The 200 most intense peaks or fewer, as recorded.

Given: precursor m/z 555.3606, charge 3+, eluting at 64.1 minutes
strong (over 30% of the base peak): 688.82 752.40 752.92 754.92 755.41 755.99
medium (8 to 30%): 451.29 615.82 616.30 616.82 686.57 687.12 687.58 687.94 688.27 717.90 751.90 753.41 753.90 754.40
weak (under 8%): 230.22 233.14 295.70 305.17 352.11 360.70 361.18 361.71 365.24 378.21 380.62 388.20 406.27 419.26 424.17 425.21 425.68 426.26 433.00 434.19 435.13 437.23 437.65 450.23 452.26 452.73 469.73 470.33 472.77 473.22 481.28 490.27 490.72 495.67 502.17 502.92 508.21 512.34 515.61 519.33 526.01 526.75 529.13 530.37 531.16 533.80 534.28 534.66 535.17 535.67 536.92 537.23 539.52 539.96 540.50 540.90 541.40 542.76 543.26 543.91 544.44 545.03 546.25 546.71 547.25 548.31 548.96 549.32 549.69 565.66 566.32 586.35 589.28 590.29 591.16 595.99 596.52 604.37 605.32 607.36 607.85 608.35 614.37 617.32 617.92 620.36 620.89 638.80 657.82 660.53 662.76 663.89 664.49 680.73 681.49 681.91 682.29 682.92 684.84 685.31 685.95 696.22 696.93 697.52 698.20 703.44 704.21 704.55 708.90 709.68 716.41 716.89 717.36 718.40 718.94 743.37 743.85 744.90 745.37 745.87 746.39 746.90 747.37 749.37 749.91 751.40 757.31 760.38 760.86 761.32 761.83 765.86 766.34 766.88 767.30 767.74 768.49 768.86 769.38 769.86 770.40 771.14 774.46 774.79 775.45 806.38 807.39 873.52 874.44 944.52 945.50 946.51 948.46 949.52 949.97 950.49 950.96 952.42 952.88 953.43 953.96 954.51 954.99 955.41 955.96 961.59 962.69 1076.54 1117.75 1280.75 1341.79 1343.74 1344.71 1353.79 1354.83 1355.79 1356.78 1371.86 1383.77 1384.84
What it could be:
1. (tmtpro)-ELGVGIALRK(tmtpro) [90%]
Modifications: a TMTpro tag on the N-terminus and a TMTpro tag on K10
Chemical formula: C63[13C]14H136N16[15N]4O19
Calculated monoisotopic mass: 1663.0642 Da
Matched intensity: 7%
Backbone bonds with an ion: 6 of 9
Source protein: Fatty acid-binding protein 5 (FABP5, Q01469)
Species: Homo sapiens
Observed mass: 1663.060 Da
Order taken from the database: V4-G5, A7-R9
Interpreted peaks:
451.29: y1
616.30: y9++
434.19: b1
547.25: b2
604.37: b3
760.38: b5
873.52: b6
685.31: b4-H2O
435.13: b1 M+1
452.26: y1 M+1
605.32: b3 M+1
874.44: b6 M+1

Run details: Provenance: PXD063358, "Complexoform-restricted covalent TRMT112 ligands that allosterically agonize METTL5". Species of origin: Homo sapiens. The sample: strain: Ramos; material: cells; extract: streptavidin enrichment of probe-labelled proteins (protein-directed ABPP); method: TMT multiplex, MS3, Orbitrap; multiplexed conditions: DMSO or competitors FWG-1A, FWG-1B, FWG-2A, FWG-2B (50 µM, 3 h) followed by alkyne probes FWG-3A, FWG-3B, FWG-4A, FWG-4B (10 µM, 1 h); fraction: 09. Enzyme: trypsin. Fragmented using CID. The fragment scans are low resolution (about ±0.5 m/z).